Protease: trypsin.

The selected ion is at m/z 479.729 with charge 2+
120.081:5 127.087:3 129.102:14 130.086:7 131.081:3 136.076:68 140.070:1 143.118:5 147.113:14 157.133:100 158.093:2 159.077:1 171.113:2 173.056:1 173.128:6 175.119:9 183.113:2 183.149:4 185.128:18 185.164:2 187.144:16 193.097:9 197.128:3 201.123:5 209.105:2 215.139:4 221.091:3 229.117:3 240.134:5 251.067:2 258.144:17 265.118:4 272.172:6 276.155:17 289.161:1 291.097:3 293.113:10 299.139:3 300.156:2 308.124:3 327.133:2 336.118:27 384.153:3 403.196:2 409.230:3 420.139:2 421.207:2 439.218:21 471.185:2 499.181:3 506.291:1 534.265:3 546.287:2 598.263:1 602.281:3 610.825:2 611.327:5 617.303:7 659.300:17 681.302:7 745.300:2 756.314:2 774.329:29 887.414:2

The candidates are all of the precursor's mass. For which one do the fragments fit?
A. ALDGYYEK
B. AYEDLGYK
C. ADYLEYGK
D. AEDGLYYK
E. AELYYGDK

Choice A, ALDGYYEK. The counts of b and y ions that match are 9 for A, 2 for B, 2 for C, 2 for D and 2 for E.

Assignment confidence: 0.99
Peak annotations:
- 129.102: y1-H2O
- 130.086: y1-NH3
- 136.076: imm. Y
- 147.113: y1
- 157.133: a2
- 173.056: int(DG)
- 185.128: b2
- 193.097: int(GY-CO)
- 201.123: int(LD-CO)
- 221.091: int(GY)
- 229.117: int(LD)
- 258.144: y2-H2O
- 265.118: int(YE-CO)
- 276.155: y2
- 293.113: int(YE)
- 299.139: int(YY-CO)
- 300.156: b3
- 327.133: int(YY)
- 336.118: int(DGY)
- 384.153: int(GYY)
- 421.207: y3-H2O
- 439.218: y3
- 499.181: int(DGYY)
- 602.281: y4
- 659.300: y5
- 756.314: y6-H2O
- 774.329: y6
- 887.414: y7